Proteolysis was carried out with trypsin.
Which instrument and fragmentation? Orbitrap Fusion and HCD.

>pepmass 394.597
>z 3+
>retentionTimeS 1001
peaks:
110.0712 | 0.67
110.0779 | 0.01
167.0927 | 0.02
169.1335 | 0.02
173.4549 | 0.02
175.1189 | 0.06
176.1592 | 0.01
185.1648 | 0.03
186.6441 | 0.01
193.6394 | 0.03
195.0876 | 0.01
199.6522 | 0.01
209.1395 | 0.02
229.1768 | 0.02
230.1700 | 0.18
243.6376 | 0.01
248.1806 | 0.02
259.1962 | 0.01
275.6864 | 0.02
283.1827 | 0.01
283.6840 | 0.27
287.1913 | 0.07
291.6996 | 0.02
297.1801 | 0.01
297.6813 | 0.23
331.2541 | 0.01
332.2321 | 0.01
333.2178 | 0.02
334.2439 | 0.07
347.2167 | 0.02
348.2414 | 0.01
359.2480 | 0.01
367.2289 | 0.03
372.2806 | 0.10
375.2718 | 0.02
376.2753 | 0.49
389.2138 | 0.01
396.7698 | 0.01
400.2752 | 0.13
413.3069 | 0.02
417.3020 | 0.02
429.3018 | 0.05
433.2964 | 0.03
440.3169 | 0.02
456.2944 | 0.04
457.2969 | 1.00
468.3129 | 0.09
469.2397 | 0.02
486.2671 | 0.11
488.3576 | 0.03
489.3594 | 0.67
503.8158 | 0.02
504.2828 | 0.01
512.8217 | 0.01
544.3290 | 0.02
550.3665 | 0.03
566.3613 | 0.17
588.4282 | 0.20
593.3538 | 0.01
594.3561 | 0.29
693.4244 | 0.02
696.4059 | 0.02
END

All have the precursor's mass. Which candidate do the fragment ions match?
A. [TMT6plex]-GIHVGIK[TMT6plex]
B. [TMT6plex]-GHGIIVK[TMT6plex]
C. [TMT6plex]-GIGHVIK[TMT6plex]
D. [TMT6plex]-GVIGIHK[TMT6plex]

[TMT6plex]-GIGHVIK[TMT6plex], labeled C. b and y ions with a match: 6 for A, 5 for B, 10 for C and 2 for D.

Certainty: high
Explained peaks:
- 110.0712: Imm-H
- 167.0927: int. GH-CO
- 195.0876: int. GH
- 230.1700: cleaved tag
- 259.1962: a1
- 287.1913: b1
- 297.6813: b4++
- 347.2167: b5++
- 359.2480: y1-NH3
- 372.2806: a2
- 376.2753: y1
- 400.2752: b2
- 429.3018: a3
- 457.2969: b3
- 489.3594: y2
- 566.3613: a4
- 588.4282: y3
- 594.3561: b4
- 693.4244: b5